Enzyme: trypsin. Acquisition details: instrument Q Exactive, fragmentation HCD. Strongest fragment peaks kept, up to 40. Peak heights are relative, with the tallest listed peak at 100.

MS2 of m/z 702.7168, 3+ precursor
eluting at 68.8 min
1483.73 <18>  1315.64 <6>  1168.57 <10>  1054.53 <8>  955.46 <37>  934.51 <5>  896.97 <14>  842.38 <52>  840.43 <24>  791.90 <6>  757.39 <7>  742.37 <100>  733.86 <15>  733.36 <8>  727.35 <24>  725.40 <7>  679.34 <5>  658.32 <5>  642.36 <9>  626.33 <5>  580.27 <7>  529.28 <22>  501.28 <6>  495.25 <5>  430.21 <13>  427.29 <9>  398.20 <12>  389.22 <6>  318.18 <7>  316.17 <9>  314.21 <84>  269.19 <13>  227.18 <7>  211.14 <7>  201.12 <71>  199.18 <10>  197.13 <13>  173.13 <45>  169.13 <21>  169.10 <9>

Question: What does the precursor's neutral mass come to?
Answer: (m/z − 1.00728) × 3 = 2105.129 Da.

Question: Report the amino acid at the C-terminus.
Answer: Lysine [K].

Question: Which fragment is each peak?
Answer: y3 +GNK = 318.18 | y4 +A = 389.22 | y8 = 727.35 | y9 +N(deam) = 842.38 | y10 +I = 955.46 | y11 +V = 1054.53 | y12 +N = 1168.57 | y13 +F = 1315.64 | y13²⁺ = 658.32 | y15 +PA = 1483.73 | y15²⁺ = 742.37 | y16²⁺ +V = 791.90 | y17²⁺ +P = 840.43 | y18²⁺ +L = 896.97 | b2 +SL = 201.12 | b3 +I = 314.21 | b4 +L = 427.29 | y15-H2O²⁺ = 733.36 | y15-NH3²⁺ = 733.86 | a2 = 173.13 | internal PA = 169.10 | internal PV-CO = 169.13 | internal PV = 197.13 | internal LI-CO = 199.18 | internal LP = 211.14 | internal LI = 227.18 | internal PAF = 316.17 | internal PAFN = 430.21 | internal PAFNV = 529.28 | internal PVPAFN = 626.33 | internal PAFNVI = 642.36

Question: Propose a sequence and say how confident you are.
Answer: SLILPVPAFNVIN(deam)GGSHAGNK
Estimated probability: 0.99

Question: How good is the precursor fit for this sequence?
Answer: Expected m/z 702.7163; deviation +0.8 ppm.

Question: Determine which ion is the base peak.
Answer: The peak at m/z 742.37 belongs to y15²⁺, i.e. the last 15 residues (PAFNVINGGSHAGNK), charge 2+.